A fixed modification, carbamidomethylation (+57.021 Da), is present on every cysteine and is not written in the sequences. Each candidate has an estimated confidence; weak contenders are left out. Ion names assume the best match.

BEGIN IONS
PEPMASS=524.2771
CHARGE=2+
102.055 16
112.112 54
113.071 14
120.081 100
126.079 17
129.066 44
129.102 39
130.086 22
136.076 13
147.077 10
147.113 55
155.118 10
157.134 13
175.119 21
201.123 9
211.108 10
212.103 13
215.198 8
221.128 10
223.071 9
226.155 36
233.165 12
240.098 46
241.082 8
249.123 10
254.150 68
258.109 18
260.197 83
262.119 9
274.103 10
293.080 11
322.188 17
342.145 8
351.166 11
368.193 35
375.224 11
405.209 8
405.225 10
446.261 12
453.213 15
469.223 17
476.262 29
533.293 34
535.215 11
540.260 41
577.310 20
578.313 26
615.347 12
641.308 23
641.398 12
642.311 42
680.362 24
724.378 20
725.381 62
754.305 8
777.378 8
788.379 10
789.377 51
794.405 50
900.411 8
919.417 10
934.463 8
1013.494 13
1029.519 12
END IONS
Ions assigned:
112.112 → a1
120.081 → F immonium
129.102 → y1-H2O
130.086 → y1-NH3
147.113 → y1
226.155 → a2
254.150 → b2
260.197 → y2
262.119 → int. NF
274.103 → int. SAD
351.166 → b3-NH3
368.193 → b3
375.224 → y3
446.261 → y4
533.293 → y5
680.362 → y6
777.378 → y7-NH3
794.405 → y7
Rank 1: (+26.02)-INNFSADIK (80%); alternatively anything else (20%)
Precursor neutral mass: 1046.540 Da

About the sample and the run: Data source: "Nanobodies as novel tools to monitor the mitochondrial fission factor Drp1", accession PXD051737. Source species: Homo sapiens. Recorded for this sample: strain: HEK293; material: cell lysate pull-down (bound fraction); extract: nanotrap immunoprecipitation. Proteins were subjected to digestion with trypsin. Instrument: Q Exactive HF. Multiply charged fragments may be listed at their singly charged m/z, since the data were charge-deconvoluted.